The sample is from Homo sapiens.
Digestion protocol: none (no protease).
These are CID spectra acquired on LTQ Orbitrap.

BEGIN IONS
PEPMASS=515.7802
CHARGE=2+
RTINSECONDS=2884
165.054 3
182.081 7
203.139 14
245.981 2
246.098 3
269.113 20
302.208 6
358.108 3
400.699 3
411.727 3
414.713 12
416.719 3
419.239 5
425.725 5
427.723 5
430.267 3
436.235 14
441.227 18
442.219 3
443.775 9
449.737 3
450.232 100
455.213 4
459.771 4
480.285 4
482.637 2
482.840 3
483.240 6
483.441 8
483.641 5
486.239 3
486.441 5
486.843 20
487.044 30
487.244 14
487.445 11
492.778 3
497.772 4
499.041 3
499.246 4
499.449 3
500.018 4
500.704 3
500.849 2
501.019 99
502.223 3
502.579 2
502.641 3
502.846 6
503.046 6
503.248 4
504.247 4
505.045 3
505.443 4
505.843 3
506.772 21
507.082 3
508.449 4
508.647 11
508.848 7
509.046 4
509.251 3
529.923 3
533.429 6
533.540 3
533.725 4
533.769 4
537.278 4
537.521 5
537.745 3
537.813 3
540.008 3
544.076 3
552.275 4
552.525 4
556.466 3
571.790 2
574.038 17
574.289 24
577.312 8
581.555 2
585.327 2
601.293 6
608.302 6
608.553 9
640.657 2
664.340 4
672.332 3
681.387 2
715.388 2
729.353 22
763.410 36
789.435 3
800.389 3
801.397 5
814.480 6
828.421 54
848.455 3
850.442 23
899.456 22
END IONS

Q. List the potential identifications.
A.
#1 SEERVQVAL	0.99

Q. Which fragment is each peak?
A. 203.139 y2; 302.208 y3; 414.713 b7^2; 430.267 y4; 441.227 b8-H2O^2; 450.232 b8^2; 502.223 b4; 506.772 precursor-H2O^2; 601.293 b5; 729.353 b6; 814.480 y7; 828.421 b7; 899.456 b8
Further peaks fit a co-eluting peptide: GSRLYSVSY, 2+, precursor 516.26. Ions: 182.081 y1; 269.113 y2; 455.213 y4; 577.312 b5; 664.340 b6; 763.410 b7; 850.442 b8